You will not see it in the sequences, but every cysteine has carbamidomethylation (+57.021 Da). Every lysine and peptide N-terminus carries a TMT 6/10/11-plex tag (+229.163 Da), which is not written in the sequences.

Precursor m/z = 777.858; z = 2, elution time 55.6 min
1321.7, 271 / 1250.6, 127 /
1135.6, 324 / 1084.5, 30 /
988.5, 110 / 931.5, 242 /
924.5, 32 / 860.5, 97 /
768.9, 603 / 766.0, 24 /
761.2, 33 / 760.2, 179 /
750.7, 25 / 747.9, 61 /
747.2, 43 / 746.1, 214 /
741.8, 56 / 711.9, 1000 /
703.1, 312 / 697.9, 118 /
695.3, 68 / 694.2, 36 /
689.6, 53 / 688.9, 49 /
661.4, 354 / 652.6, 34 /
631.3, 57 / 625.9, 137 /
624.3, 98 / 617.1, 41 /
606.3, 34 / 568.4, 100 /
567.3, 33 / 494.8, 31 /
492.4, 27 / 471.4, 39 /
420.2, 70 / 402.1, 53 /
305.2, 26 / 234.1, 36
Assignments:
234.1 → y2 +TN
305.2 → y3 +A
420.2 → y4 +D
567.3 → y5 +F
624.3 → y6 +G
695.3 → y7 +A
924.5 → y9 +DN
1084.5 → y10 +C
471.4 → b2 +QL
631.3 → b3 +C
860.5 → b5 +DN
931.5 → b6 +A
988.5 → b7 +G
1135.6 → b8 +F
1250.6 → b9 +D
1321.7 → b10 +A
402.1 → y4-H2O
606.3 → y6-H2O
768.9 → precursor-H2O^2+
Suggested sequence: QLCDNAGFDATN [high, 99%]
Modifications: only the fixed ones | Formula: C61[13C]4H100N17[15N]O24S | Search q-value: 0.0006 | Protein: T-complex protein 1 subunit eta (CCT7, Q99832) | Protein's organism: Homo sapiens | Neutral mass: 1553.701 Da | Peptide ends: one end was not made by the enzyme | Order taken from the database: Q1-L2, D4-N5, T11-N12

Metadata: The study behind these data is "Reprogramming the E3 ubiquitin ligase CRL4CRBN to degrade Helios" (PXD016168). Source organism: Homo sapiens. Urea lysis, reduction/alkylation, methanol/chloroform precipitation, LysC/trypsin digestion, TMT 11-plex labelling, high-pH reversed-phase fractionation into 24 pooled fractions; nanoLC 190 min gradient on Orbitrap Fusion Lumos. Recorded for this sample: run type: fraction series; strain: Jurkat; material: cells; health: T-cell acute lymphoblastic leukemia cell line; time: 4 hours; tmt channels: vehicle (DMSO) x3, ALV1 1 µM, ALV2 1 µM; fraction: 8. The digest was prepared with trypsin. Acquisition: CID on Orbitrap Fusion Lumos. MS2 resolution: low (0.5 m/z tolerance).